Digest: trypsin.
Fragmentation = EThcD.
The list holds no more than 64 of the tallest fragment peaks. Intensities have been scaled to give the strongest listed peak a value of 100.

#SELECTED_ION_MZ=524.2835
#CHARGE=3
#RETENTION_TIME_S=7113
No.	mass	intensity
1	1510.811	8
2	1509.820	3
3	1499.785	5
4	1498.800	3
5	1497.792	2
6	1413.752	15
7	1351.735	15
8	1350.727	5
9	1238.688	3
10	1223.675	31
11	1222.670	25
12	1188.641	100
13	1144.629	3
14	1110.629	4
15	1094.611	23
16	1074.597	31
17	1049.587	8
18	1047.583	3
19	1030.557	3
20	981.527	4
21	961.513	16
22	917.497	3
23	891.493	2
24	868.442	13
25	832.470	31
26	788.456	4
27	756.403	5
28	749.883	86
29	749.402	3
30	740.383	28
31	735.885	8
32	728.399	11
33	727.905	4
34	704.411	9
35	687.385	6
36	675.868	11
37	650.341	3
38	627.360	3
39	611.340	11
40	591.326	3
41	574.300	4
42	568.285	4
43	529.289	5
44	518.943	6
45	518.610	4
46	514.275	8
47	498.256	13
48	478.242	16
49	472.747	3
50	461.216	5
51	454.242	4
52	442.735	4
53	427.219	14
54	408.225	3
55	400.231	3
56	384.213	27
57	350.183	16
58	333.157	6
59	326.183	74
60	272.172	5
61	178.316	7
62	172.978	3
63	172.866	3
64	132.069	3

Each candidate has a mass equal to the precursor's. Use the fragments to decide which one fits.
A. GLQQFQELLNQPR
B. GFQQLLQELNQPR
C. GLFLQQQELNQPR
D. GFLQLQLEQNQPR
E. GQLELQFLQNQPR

The answer is GFQQLLQELNQPR, option B. Ion types: b, y, c and z; matched: 17 for A, 33 for B, 20 for C, 16 for D and 11 for E.

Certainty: 0.99
Peaks accounted for: c10+ 1188.641, c9+ 1074.597, c7+ 832.470, z10+H+ 1223.675, z6+ 740.383, z3+ 384.213, z10+ 1222.670, z9+ 1094.611, c3+ 350.183, c8+ 961.513, c4+ 478.242, z11+H+ 1351.735, c12+ 1413.752, z7+ 868.442, z4+ 498.256, z5+ 611.340, z11++ 675.868, c6+ 704.411, y4+ 514.275, precursor-NH3+++ 13C 518.943, b6+ 687.385, b3+ 333.157, y6+ 756.403, y2+ 272.172, z11+ 1350.727, b4+ 461.216, z8+ 981.527, precursor-NH3+++ 518.610, b5+ 574.300, y7++ 442.735, y9+ 1110.629, y3+ 400.231, y5+ 627.360, y10+ 1238.688, z12+H+ 1498.800, z12++ 749.402, c5+ 591.326, z12+ 1497.792